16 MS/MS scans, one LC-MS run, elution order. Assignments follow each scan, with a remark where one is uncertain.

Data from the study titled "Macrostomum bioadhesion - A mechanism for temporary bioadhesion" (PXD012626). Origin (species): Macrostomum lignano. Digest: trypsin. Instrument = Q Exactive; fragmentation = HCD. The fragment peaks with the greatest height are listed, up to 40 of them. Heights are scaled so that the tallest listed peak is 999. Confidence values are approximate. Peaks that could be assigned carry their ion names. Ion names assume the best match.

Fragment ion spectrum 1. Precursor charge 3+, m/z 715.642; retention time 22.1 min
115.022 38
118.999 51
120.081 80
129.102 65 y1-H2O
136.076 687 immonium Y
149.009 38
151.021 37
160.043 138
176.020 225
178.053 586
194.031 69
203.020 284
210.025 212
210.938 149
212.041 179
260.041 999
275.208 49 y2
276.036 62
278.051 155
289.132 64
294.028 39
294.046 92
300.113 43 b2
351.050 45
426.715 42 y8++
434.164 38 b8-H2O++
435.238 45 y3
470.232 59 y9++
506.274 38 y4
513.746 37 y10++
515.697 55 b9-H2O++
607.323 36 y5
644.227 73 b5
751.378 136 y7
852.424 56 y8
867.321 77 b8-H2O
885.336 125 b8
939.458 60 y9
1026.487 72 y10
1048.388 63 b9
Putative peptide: C(+39.99)RPC(+57.02)SPGSYASSTGSTAC(+57.02)KK (leaning, 75%)

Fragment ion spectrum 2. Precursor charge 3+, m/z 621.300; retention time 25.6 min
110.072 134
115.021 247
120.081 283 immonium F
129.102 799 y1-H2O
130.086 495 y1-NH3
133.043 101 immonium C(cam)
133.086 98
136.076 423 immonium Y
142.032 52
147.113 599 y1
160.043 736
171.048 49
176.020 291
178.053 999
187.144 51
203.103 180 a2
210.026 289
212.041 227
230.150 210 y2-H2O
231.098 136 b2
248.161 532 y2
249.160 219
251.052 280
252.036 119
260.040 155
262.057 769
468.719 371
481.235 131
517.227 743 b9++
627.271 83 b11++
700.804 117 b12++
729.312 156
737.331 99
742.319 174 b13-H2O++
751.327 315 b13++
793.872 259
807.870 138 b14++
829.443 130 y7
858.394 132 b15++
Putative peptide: TEASRC(+57.02)GRN(+0.98)GYFTITK (fairly confident, 90%)
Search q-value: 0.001
Protein match: VWFA domain-containing protein (BOX15_Mlig022224g1, A0A267GJ37)

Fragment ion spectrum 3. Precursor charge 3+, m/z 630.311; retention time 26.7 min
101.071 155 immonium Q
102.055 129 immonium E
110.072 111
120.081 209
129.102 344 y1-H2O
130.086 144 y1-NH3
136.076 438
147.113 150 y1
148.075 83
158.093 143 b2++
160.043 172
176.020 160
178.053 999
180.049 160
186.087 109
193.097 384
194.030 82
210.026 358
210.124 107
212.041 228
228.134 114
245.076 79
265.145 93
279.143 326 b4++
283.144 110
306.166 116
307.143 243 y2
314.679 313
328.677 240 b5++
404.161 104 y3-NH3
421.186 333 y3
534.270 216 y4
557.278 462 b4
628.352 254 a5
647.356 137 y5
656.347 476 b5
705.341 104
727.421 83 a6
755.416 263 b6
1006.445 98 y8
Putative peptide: (+57.02)-TRQNVVQDDELINC(+57.02)K (leaning, 70%)

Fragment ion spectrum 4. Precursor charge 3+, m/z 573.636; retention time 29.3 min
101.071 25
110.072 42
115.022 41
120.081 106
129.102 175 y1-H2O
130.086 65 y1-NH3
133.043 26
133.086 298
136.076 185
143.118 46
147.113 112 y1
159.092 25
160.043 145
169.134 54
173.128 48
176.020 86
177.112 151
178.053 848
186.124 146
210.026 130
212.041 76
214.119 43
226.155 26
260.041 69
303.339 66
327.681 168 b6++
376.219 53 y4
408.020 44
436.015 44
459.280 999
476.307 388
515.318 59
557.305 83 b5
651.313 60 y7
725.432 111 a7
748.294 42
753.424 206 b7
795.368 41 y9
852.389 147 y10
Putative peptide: TARDLPVLGGSGSMSAAK via the M+1 peak (fairly confident, 90%)
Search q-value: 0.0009

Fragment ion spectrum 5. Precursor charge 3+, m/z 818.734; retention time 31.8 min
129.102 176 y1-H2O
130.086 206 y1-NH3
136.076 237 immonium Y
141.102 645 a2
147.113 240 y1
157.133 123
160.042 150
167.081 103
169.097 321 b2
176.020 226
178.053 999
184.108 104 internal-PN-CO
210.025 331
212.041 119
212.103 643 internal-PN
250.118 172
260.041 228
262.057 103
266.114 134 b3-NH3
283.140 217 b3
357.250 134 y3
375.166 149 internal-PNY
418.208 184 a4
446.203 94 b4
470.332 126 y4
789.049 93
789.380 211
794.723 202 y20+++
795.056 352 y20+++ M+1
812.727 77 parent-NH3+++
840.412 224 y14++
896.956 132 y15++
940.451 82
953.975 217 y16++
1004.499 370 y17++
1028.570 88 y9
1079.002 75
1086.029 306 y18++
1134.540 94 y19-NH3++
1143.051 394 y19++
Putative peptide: APNYTNLGC(+57.02)YRDTGERDLPLK via the M+1 peak (confident, 99%)
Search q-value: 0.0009

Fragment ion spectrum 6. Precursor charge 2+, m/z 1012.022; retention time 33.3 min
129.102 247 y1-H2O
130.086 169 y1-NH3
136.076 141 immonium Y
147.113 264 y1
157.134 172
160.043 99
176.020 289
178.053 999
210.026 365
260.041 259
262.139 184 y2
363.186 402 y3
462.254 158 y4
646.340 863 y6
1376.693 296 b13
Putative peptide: GARFVSVGIYNPDPSVTDK via the M+1 peak (fairly confident, 90%)
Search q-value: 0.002

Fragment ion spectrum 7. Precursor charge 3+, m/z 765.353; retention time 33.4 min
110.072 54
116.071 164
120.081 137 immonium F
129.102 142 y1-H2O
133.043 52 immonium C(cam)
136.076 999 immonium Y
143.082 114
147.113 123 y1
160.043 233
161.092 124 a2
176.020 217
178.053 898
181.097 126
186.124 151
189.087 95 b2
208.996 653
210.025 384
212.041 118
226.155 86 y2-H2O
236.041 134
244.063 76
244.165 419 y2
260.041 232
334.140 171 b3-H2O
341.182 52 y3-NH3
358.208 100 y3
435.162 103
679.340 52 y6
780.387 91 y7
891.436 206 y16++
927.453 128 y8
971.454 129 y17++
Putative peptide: STYC(+57.02)GGAWRNNVFTTGYNPK via the M+1 peak (fairly confident, 90%)
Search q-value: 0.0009

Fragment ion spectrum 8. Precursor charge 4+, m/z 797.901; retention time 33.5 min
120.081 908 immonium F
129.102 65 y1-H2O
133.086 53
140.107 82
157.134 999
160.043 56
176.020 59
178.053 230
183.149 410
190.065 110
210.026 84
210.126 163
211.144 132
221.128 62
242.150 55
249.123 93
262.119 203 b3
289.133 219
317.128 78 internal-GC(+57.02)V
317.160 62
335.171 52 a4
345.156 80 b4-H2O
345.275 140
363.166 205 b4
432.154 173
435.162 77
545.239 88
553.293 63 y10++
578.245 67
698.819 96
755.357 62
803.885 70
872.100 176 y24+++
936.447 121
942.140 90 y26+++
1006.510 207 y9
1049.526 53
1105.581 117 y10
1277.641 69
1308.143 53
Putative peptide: GGFTPIPGRC(+57.02)NPGGETEIQIVGGC(+57.02)VRTTQK via the M+2 peak (tentative, 55%)

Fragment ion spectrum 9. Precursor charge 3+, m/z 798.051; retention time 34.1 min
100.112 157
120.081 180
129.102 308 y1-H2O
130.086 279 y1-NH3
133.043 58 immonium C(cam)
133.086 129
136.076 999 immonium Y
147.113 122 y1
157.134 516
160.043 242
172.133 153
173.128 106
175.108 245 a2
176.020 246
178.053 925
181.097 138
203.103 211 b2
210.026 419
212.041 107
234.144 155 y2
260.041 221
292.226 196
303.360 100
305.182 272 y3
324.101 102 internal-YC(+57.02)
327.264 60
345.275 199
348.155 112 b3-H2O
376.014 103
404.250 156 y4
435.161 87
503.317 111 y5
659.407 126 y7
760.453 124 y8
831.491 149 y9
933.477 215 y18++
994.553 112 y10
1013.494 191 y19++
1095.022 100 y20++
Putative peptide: TTYC(+57.02)GGSWRNDVYATGVVVASK via the M+1 peak (confident, 99%)
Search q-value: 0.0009

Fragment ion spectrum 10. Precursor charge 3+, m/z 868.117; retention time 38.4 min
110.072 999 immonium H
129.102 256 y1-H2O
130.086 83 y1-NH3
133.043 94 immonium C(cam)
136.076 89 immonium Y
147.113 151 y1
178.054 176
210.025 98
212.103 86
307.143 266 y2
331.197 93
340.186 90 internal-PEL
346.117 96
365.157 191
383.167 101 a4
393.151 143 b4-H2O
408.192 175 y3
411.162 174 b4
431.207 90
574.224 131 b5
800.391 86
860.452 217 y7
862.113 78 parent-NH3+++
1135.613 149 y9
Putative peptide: ESGHYVTVIETHIFKPELLTC(+57.02)K via the M+1 peak (fairly confident, 90%)
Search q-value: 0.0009

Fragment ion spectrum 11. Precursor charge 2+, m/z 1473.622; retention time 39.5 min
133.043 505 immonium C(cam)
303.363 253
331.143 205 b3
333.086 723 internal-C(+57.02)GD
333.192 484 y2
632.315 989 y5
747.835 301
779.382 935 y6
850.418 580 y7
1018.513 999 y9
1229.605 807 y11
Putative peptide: GLC(+57.02)GDYDGDATNDFGSAPNPAAFGNQWK via the M+1 peak (leaning, 80%); or GLC(+57.02)GDYDGDATN(+0.98)DFGSAPNPAAFGNQWK (doubtful, 5%)
Deamidation and a 13C precursor both add about 1 Da.

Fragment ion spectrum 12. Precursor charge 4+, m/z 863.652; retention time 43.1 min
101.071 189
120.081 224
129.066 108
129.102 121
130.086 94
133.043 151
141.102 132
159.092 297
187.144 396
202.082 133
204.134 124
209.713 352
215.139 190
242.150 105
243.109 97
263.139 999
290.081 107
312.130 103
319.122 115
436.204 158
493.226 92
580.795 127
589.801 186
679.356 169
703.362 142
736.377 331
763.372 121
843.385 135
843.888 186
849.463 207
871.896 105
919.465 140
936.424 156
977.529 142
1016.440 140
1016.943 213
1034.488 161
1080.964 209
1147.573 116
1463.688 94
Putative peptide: no reliable match

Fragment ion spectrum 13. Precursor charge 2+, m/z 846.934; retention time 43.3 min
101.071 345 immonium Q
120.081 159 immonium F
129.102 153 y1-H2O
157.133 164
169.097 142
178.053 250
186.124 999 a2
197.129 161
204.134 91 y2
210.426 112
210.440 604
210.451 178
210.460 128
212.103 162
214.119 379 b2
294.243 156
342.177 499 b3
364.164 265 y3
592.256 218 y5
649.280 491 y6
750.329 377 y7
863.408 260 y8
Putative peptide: NVQLNFLLTGPMC(+57.02)GK via the M+1 peak (confident, 99%)
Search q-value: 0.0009

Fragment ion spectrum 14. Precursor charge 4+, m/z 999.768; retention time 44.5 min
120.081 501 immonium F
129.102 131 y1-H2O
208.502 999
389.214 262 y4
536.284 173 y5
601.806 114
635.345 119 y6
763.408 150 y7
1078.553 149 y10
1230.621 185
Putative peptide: VPVARPGEDNPSVVVDLTRGGVDEPTFLDTVQVFGNAK via the M+1 peak (tentative, 55%); or VPVARPGEDN(+0.98)PSVVVDLTRGGVDEPTFLDTVQVFGNAK (doubtful, 5%)
Deamidation and a 13C precursor both add about 1 Da.

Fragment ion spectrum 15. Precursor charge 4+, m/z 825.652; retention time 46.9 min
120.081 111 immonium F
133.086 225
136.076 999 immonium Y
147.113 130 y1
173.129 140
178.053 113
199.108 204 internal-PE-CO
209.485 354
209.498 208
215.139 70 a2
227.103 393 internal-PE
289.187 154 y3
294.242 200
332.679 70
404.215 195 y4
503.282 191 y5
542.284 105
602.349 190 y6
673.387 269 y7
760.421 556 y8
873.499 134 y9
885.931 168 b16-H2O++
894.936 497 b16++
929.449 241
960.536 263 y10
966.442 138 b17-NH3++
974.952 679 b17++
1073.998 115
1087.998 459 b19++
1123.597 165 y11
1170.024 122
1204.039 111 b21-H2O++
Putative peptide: ELWDRLDSIFARGGGDC(+57.02)PEYSLSAVVDAAK via the M+2 peak (fairly confident, 90%)
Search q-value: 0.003
Protein match: VWFA domain-containing protein (BOX15_Mlig022224g1, A0A267GJ37)

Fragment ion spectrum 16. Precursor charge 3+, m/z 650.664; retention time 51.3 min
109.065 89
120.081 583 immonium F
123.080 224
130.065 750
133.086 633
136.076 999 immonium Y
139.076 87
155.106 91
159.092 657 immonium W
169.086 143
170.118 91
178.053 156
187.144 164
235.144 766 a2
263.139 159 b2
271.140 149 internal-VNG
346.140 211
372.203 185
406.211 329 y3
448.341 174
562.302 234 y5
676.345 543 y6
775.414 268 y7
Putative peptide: YVDTFFWTLVNGVC(+57.02)VK via the M+2 peak (fairly confident, 90%)
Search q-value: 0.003
Protein match: GON domain-containing protein (A0A1I8G1P9)